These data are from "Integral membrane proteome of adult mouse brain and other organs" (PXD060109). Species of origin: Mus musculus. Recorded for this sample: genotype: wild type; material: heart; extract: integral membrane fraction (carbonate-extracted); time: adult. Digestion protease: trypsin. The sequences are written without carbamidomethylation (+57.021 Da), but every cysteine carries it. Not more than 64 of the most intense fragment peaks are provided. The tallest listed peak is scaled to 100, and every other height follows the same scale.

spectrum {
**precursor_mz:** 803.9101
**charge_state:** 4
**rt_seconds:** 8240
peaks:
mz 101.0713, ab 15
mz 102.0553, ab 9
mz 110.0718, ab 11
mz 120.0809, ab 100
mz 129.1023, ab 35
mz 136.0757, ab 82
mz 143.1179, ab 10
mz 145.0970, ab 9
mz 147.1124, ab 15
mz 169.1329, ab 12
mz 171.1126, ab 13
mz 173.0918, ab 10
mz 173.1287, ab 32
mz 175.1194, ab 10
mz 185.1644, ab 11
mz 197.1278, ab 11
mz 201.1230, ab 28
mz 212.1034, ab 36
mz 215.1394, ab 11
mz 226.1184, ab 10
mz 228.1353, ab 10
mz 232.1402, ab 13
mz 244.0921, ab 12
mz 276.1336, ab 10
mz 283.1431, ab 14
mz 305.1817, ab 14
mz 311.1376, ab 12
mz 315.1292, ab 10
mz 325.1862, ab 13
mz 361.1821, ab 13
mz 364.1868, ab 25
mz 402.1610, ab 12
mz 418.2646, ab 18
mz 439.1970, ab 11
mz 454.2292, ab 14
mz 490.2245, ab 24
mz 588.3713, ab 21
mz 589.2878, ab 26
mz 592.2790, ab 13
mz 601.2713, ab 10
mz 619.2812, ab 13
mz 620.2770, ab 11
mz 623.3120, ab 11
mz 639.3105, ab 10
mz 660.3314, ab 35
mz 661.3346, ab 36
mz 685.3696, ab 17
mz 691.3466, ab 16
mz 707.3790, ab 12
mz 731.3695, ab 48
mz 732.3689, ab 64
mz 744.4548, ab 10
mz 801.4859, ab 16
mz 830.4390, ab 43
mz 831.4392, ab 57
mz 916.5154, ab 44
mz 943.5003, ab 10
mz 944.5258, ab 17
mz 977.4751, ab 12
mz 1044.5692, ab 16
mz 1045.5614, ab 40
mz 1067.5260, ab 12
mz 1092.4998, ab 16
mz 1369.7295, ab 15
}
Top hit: SIYFQPPSFYVSAQDLPNIEN(deam)GGVAVLTGK, 0.90
Elemental formula: C148H222N34O46
Monoisotopic mass: 3211.6077 Da
Mass error: +1.1 ppm
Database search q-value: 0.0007
From protein: Apoptosis-inducing factor 1, mitochondrial (Aifm1, Q9Z0X1)
Protein positions: 201-230
Species: Mus musculus
Order taken from the database: S1-I2, F4-Q5, P6-F9, Y10-L16, P17-I19, G23-V24, A25-V26, T28-G29
Peak assignments: imm Q 101.0713, imm E 102.0553, imm F 120.0809, y1-H2O 129.1023, imm Y 136.0757, y1 147.1124, a2 173.1287, b2 201.1230, int GVA 228.1353, y3 305.1817, int AQD 315.1292, int LPN 325.1862, b3 364.1868, int SAQD 402.1610, y4 418.2646, int YFQ 439.1970, int QDLP 454.2292, y6 588.3713, int PPSFY 592.2790, b5 639.3105, y14++ 685.3696, int PPSFYV 691.3466, y8 744.4548, y9 801.4859, y10 916.5154, y11 1045.5614, b9 1067.5260, y14 1369.7295